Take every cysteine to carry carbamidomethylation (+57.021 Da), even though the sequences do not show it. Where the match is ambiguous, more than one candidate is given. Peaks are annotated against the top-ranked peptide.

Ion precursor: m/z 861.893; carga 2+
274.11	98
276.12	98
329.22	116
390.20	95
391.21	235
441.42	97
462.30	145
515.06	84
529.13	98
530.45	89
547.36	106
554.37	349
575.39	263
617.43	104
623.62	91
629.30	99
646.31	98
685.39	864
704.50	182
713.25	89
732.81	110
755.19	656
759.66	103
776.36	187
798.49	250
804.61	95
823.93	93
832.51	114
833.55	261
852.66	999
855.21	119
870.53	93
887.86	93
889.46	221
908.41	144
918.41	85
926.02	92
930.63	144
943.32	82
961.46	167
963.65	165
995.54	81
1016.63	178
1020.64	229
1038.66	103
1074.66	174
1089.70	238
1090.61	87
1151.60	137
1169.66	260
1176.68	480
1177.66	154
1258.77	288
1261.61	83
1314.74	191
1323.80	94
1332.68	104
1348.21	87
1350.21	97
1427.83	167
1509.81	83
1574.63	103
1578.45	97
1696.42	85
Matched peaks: 276.12 -> y2 +EK | 391.21 -> y3 +D | 554.37 -> y4 +Y | 685.39 -> y5 +M | 798.49 -> y6 +I | 1089.70 -> y8 +CM | 1176.68 -> y9 +S | 1323.80 -> y10 +F | 755.19 -> y12^2 +NA | 329.22 -> b3 +TLN | 547.36 -> b5 +AF | 1038.66 -> b9 | 1169.66 -> b10 +M | 1332.68 -> b11 +Y | 530.45 -> b5-17 | 617.43 -> b6-17 | 776.36 -> b7-18 | 908.41 -> b8-17 | 1020.64 -> b9-18 | 1151.60 -> b10-18 | 1314.74 -> b11-18 | 852.66 -> precursor-18^2 | 1090.61 -> y8 isotope | 1177.66 -> y9 isotope
Top hit: TLNAFSCMIMYDEK, 99%
Modified residues: only the fixed ones
Formula: C74H115N17O24S3
Monoisotopic mass: 1721.7463 Da
Matched intensity: 56%
Cleavages seen: 10 of 13
From protein: Carbohydrate-binding domain-containing protein (dnl_07810, A0A975B4B1)
Residues: 61-74
Taxon: Desulfonema limicola
Observed mass: 1721.771 Da
Stretches of unproven order: T1-L2, C7-M8, E13-K14

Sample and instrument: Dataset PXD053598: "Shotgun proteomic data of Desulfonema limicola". The sample under study is from Desulfonema limicola str. Jadebusen. Proteogenomic study of substrate-dependent catabolic and regulatory networks in the sulfate-reducing family Desulfobacteraceae. This dataset covers shotgun proteomes (soluble fraction) of Desulfonema limicola grown anaerobically with different organic substrates, here butyrate and a fatty acid mix, in biological replicates. Conditions of this sample: strain: Jadebusen; material: cells; extract: whole-cell urea/thiourea lysate, tryptic in-solution digest (shotgun). Peptides were generated by digestion with trypsin. The instrument used was Bruker Daltonics amaZon series. Fragment tolerance: 0.5 m/z.